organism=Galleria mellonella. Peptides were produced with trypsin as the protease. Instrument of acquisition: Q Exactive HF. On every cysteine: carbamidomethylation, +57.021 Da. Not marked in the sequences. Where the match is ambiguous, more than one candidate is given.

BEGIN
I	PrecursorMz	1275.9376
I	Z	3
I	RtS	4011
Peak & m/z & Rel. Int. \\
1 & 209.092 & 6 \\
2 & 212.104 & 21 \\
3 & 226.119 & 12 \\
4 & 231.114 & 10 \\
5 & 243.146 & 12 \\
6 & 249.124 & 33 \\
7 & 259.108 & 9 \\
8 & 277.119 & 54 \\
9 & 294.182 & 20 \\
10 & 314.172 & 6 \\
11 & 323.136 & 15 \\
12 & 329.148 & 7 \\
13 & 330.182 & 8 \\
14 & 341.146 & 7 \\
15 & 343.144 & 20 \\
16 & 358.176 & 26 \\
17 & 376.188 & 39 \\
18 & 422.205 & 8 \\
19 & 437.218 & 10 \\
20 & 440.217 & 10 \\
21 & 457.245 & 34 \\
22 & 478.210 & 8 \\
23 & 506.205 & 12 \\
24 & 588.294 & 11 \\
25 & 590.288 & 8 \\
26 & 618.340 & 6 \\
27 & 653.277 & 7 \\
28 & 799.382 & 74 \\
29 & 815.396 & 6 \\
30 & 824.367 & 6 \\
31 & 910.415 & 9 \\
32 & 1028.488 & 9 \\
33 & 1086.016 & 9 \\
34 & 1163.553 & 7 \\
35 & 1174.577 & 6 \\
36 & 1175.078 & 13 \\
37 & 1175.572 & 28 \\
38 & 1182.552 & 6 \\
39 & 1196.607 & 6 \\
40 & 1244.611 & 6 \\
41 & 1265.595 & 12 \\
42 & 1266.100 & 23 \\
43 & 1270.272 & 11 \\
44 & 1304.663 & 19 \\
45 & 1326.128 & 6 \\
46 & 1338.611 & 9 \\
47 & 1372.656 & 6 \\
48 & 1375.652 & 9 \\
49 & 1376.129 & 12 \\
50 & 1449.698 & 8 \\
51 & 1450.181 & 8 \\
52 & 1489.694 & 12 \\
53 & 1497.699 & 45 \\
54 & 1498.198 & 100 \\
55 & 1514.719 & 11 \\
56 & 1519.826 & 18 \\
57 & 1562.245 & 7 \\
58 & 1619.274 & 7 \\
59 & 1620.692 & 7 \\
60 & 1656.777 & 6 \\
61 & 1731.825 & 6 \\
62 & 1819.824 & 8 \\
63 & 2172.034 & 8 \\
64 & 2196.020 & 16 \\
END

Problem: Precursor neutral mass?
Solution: Neutral mass: 3824.791 Da; formula: (m/z − 1.00728) × 3.

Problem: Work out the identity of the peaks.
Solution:
  294.18 y2 +FK
  457.25 y3 +Y
  588.29 y4 +M
  799.38 y6 +PN
  1028.49 y8 +TQ
  1175.57 y9 +F
  1338.61 y10 +Y
  1086.02 y17^2+
  1265.60 y20^2+ +PFD
  1375.65 y22^2+ +GY
  1497.70 y24^2+ +PF
  277.12 b2 +EF
  376.19 b3 +V
  590.29 b5 +VD
  1244.61 b21^2+
  1326.13 b22^2+ +Y
  1450.18 b24^2+ +FT
  440.22 y3-NH3
  910.42 y7-NH3
  259.11 b2-H2O
  358.18 b3-H2O
  815.40 b7-NH3
  249.12 a2
  1270.27 parent-NH3^3+
  212.10 internal PN
  226.12 internal QP
  243.15 internal NK
  314.17 internal VVD
  329.15 internal VDN
  343.14 internal PNM
  506.21 internal PNMY
  653.28 internal PNMYF
  1266.10 y20^2+ isotope
  1498.20 y24^2+ isotope

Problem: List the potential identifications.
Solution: EFVVDNKPFGYPFDRPVTESYYFTQPNMYFK (0.99)

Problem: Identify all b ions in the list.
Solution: b2, b3, b5, b21, b22 and b24.